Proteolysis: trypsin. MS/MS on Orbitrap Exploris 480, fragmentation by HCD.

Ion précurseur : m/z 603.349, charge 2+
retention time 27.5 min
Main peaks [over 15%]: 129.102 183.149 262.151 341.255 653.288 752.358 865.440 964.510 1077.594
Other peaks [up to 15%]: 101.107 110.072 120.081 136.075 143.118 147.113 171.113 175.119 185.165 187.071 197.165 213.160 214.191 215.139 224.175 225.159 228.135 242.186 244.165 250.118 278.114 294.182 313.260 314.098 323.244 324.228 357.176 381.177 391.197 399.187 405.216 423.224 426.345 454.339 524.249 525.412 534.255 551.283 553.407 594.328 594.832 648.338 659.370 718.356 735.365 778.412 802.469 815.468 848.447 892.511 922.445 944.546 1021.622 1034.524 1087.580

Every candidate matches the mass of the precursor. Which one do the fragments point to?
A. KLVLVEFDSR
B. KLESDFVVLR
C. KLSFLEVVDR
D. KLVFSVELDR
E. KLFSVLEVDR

KLVLVEFDSR, choice A. The b and y ions that match come to 13 for A, 4 for B, 4 for C, 6 for D and 4 for E.

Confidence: very high, 99%
Peak identities: 101.107 (a1); 120.081 (immonium F); 175.119 (y1); 185.165 (LV-CO internal); 213.160 (LV internal); 214.191 (a2); 224.175 (b2-H2O); 225.159 (b2-NH3); 242.186 (b2); 262.151 (y2); 313.260 (a3); 323.244 (b3-H2O); 324.228 (b3-NH3); 341.255 (b3); 426.345 (a4); 454.339 (b4); 524.249 (y4); 525.412 (a5); 553.407 (b5); 594.832 (p-NH3++); 653.288 (y5); 752.358 (y6); 865.440 (y7); 944.546 (b8); 964.510 (y8); 1077.594 (y9)